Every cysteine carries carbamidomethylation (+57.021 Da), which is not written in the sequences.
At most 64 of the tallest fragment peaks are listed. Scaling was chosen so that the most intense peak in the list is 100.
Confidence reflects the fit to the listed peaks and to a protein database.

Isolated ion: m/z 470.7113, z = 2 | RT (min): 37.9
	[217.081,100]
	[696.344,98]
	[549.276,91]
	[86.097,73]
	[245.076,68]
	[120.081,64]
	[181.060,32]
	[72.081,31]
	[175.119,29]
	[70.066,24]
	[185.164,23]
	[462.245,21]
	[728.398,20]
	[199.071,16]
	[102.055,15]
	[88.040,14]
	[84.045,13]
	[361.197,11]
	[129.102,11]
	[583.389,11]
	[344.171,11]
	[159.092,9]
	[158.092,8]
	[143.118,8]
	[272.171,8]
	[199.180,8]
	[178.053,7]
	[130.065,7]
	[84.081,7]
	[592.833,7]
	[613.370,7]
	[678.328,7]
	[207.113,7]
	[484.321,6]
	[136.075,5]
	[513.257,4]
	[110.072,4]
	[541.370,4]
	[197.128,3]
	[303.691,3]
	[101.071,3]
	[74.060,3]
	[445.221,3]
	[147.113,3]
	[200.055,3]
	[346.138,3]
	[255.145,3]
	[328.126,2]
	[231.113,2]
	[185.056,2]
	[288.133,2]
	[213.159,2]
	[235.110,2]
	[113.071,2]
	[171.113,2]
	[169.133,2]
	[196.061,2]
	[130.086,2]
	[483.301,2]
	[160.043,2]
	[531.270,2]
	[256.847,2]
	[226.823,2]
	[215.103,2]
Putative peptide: DEFSTWR [99%]
Modifications: none
Precursor mass error: -0.6 ppm
Share of listed intensity explained: 60%
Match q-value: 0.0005
Neutral mass: 939.408 Da
Order not shown by the fragments: D1-E2
Explained peaks: {"y1": 175.119, "y2": 361.197, "y3": 462.245, "y4": 549.276, "y5": 696.344, "b2": 245.076, "y1-NH3": 158.092, "y2-NH3": 344.171, "y3-NH3": 445.221, "y4-H2O": 531.270, "y5-H2O": 678.328, "a1": 88.040, "a2": 217.081, "int(TW)": 288.133, "immonium T": 74.060, "immonium E-H2O": 84.045, "immonium E": 102.055, "immonium F": 120.081, "immonium W": 159.092}

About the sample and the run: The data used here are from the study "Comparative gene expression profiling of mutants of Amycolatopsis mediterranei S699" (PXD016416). In terms of species, the sample is from Amycolatopsis mediterranei S699. Sample conditions: material: cells. The peptides result from digestion with trypsin. MS instrument: Q Exactive.